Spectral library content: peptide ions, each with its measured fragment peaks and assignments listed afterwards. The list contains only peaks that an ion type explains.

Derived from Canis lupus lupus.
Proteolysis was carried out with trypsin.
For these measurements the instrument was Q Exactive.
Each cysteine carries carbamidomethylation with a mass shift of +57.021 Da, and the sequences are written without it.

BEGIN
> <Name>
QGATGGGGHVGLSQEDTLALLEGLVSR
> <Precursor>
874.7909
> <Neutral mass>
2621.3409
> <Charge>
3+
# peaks
"957.571","100" (y9)
"773.449","85" (y7)
"886.533","84" (y8)
"660.371","67" (y6)
"531.324","58" (y5)
"768.342","34" (b17-NH3++)
"1070.655","28" (y10)
"767.846","25" (b17-H2O++)
"975.463","21" (b12-NH3)
"1286.729","19" (y12)
"1183.619","18" (y24++)
"1171.699","17" (y11)
"859.906","17" (b19-H2O++)
"257.123","17" (b3)
"186.087","16" (b2)
"1415.773","15" (y13)
"776.851","14" (b17++)
"1133.090","14" (y23++)
"717.319","14" (b16-H2O++)
"1800.967","13" (y17)
"824.388","12" (b18-H2O++)
"1630.861","12" (y15)
"868.912","11" (b19++)
"361.218","10" (y3)
"805.365","10" (b10-NH3)
"240.097","9" (b3-NH3)
"833.390","9" (b18++)
"1434.634","9" (b16-NH3)
"431.199","8" (b11-H2O++)
"1190.555","8" (b14-NH3)
"869.118","8" (parent-NH3+++)
"1535.665","8" (b17-NH3)
"262.150","8" (y2)
"706.288","8" (b9-NH3)
"726.329","7" (b16++)
"341.144","7" (b4-NH3)
"1062.498","7" (b13-NH3)
"474.304","7" (y4)
"1219.136","7" (y25++)
"353.156","6" (b9-H2O++)
"1319.605","6" (b15-NH3)
"659.811","6" (b15-H2O++)
"1247.655","6" (y26++)
"804.368","6" (b10-H2O)
"487.742","6" (b12-H2O++)
"705.305","6" (b9-H2O)
"862.374","6" (b11-NH3)
"1719.787","5" (b19-NH3)
"916.445","5" (b20-H2O++)
"595.294","5" (b14-H2O++)
END
Estimated confidence: confident, 99%

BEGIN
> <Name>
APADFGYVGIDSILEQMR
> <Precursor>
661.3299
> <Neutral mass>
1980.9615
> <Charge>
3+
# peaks
"676.343","100" (y5)
"563.259","48" (y4)
"991.484","42" (b10)
"878.400","26" (b9)
"876.458","24" (y7)
"722.313","21" (b7)
"434.217","21" (y3)
"789.432","16" (y6)
"821.381","15" (b8)
"175.118","14" (y1)
"143.118","14" (int GI-CO)
"284.123","11" (int PAD)
"171.112","9" (int GI)
"1175.537","9" (b12-H2O)
"306.159","9" (y2)
"1161.590","9" (y10)
"694.316","7" (a7)
"355.159","7" (b4)
"651.278","7" (int PADFGY)
"286.139","7" (int GID)
"973.475","6" (b10-H2O)
"173.128","6" (int SI-CO)
"1193.545","6" (b12)
"1106.518","5" (b11)
"559.247","5" (b6)
"298.139","5" (int IDS-H2O)
"502.228","5" (b5)
"417.192","4" (y3-NH3)
"431.191","4" (int PADF)
"850.408","4" (a9)
"243.133","4" (int LE)
"385.207","4" (int VGID)
"368.160","4" (int FGY)
"545.249","4" (y4-H2O)
"860.396","4" (b9-H2O)
"201.123","3" (int SI)
"488.213","3" (int PADFG)
"203.065","3" (int DS)
"289.131","3" (y2-NH3)
"169.096","3" (b2)
"338.675","3" (y5++)
"371.191","3" (int LEQ)
"659.317","3" (y5-NH3)
"546.237","3" (y4-NH3)
"474.232","3" (a5)
"704.304","3" (b7-H2O)
"229.118","3" (int ID)
"1143.573","2" (y10-H2O)
"316.149","2" (int IDS)
"215.138","2" (int LE-CO)
END
Estimated confidence: confident, 99%

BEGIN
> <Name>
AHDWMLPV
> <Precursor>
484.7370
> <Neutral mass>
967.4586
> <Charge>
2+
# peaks
"215.138","100" (y2)
"70.066","61" (immonium P)
"86.097","27" (immonium L/I)
"641.250","17" (b5)
"324.129","16" (b3)
"510.208","13" (b4)
"754.333","10" (b6)
"209.103","9" (b2)
"72.081","6" (immonium V)
"110.071","6" (immonium H)
"613.254","5" (a5)
"253.092","5" (int HD)
"482.214","5" (a4)
"302.113","4" (int DW)
"433.154","3" (int DWM)
"726.334","3" (a6)
"181.108","2" (a2)
"439.172","2" (int HDW)
"306.118","2" (b3-H2O)
"570.212","2" (int HDWM)
"546.238","1" (int DWML)
"159.090","1" (immonium W)
END
Estimated confidence: fairly confident, 95%

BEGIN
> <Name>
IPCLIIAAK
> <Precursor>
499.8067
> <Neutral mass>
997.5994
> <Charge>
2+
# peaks
"86.096","100" (immonium L/I)
"443.263","77" (y8++)
"70.065","47" (immonium P)
"788.467","21" (y7)
"147.112","18" (y1)
"885.522","16" (y8)
"129.102","16" (y1-H2O)
"199.179","15" (int LI-CO)
"628.435","14" (y6)
"84.081","12" (immonium K-NH3)
"258.089","11" (int PC)
"371.173","10" (b3)
"484.256","10" (b4)
"130.086","9" (y1-NH3)
"183.148","9" (a2)
"289.186","7" (y3)
"211.143","7" (b2)
"218.150","6" (y2)
"515.354","6" (y5)
"227.174","6" (int LI)
"668.379","5" (int PCLIIA)
"402.270","5" (y4)
"230.094","4" (int PC-CO)
"597.341","4" (b5)
"387.203","4" (int CLI)
"200.138","3" (y2-H2O)
END
Estimated confidence: confident, 99%